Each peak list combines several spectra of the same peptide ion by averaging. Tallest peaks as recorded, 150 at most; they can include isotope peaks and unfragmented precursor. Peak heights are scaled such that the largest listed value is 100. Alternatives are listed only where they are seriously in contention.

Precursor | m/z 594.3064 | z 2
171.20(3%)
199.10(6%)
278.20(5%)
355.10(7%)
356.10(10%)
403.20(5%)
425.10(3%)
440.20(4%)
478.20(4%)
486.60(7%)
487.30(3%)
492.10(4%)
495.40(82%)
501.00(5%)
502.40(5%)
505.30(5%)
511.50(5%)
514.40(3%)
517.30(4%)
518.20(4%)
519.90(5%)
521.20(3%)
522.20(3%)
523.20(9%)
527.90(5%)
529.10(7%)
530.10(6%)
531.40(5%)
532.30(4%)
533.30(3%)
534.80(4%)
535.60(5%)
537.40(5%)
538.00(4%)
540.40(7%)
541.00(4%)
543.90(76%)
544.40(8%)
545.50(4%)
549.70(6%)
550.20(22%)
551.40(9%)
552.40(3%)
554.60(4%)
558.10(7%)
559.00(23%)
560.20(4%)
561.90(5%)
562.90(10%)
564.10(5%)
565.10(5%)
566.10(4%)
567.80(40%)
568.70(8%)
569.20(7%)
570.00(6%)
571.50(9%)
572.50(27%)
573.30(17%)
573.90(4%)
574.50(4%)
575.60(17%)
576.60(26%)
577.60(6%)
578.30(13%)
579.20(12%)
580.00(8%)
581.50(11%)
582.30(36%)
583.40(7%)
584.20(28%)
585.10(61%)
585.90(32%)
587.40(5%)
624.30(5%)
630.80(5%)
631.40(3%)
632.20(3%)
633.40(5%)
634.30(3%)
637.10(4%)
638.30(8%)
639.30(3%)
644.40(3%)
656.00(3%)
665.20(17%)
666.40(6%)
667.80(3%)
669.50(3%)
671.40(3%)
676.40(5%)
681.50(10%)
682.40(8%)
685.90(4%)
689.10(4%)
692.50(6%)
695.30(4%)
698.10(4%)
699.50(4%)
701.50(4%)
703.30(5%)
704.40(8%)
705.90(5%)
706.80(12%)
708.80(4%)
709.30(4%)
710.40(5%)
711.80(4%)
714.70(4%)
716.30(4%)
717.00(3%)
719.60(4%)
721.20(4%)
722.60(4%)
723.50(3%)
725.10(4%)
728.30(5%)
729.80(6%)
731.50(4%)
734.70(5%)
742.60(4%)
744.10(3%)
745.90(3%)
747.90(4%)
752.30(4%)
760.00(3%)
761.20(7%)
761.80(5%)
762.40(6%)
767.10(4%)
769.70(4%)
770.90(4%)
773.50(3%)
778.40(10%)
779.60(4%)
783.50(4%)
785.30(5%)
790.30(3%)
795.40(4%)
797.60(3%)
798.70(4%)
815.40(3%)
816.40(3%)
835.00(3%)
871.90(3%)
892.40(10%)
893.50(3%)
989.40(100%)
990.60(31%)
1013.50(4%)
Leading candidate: TPPNLDFLDR - 99%
Formula: C53H82N14O17 | Bond coverage: 8 of 9
Peak identities:
mz,ion
199.10,b2
403.20,y3
495.40,y8 2+
523.20,b5
543.90,y9 2+
550.20,y4
585.10,parent-H2O 2+
638.30,b6
639.30,b6 isotope
665.20,y5
778.40,y6
779.60,y6 isotope
785.30,b7
892.40,y7
893.50,y7 isotope
989.40,y8
990.60,y8 isotope
1013.50,b9

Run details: The analysed material came from Schizosaccharomyces pombe. Fragmentation = CID. Fragment m/z values are accurate only to about 0.5.